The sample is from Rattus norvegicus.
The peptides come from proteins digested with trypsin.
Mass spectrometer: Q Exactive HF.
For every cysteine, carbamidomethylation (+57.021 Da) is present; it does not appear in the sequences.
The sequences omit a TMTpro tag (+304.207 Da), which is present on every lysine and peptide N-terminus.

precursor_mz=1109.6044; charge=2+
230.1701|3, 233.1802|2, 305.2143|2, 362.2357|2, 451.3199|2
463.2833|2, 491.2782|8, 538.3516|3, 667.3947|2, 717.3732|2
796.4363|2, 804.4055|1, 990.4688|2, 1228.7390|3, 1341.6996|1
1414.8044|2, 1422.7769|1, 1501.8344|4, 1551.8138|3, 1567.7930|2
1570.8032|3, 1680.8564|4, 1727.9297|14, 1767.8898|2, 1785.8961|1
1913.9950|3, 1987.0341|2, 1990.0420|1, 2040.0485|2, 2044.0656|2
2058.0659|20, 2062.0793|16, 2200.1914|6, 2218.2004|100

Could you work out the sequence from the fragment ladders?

The 2+ precursor at m/z 1109.6044 corresponds to a neutral mass of 2217.194 Da.

y series, read from the C-terminus, beginning at water plus a proton (19.018):
y1 451.3199: +432.3021 = K(+304.21)
y2 538.3516: +87.0317 = S
y3 667.3947: +129.0431 = E
y4 796.4363: +129.0416 = E
y5 1228.7390: +432.3027 = K(+304.21)
y? 1414.8044: +186.0654 = a gap, perhaps W, or A + D, or E + G
y? 1501.8344: +87.0300 = S
y? 1727.9297: +226.0953 = a gap, perhaps E + P
From the final y ion to the full peptide (MH+): 490.27 = a gap, perhaps W, or A + D, or E + G, after taking off the terminal +304.21

We read the b series from the N-terminus, starting from a proton (1.007):
b1 362.2357: +361.2284 = G with the terminal +304.21
b2 491.2782: +129.0425 = E
b4 717.3732: +226.0950 = a gap, perhaps E + P
b5 804.4055: +87.0323 = S
b? 990.4688: +186.0633 = a gap, perhaps W, or A + D, or E + G
b? 1422.7769: +432.3081 = K(+304.21)
b? 1551.8138: +129.0369 = E
b? 1680.8564: +129.0426 = E
b? 1767.8898: +87.0334 = S
Last b -> MH+ - H2O (whole peptide): 432.30 = K(+304.21)

So far the sequence reads GE<226.0950>S<186.0633>KEESK, with masses in place of the unread parts.

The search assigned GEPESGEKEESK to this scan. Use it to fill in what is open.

PE accounts for the 226.0950 gap (calc. 226.095).
GE accounts for the 186.0633 gap (calc. 186.064).
Calculated mass 2217.195 Da; observed 2217.194 Da.

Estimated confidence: 0.99
Peak labels:
| m/z | ion |
|---|---|
| 305.2143 | whole tag |
| 362.2357 | b1 |
| 451.3199 | y1 |
| 463.2833 | a2 |
| 491.2782 | b2 |
| 538.3516 | y2 |
| 667.3947 | y3 |
| 717.3732 | b4 |
| 796.4363 | y4 |
| 804.4055 | b5 |
| 990.4688 | b7 |
| 1228.7390 | y5 |
| 1414.8044 | y7 |
| 1422.7769 | b8 |
| 1501.8344 | y8 |
| 1551.8138 | b9 |
| 1680.8564 | b10 |
| 1727.9297 | y10 |
| 1767.8898 | b11 |
| 2218.2004 | precursor |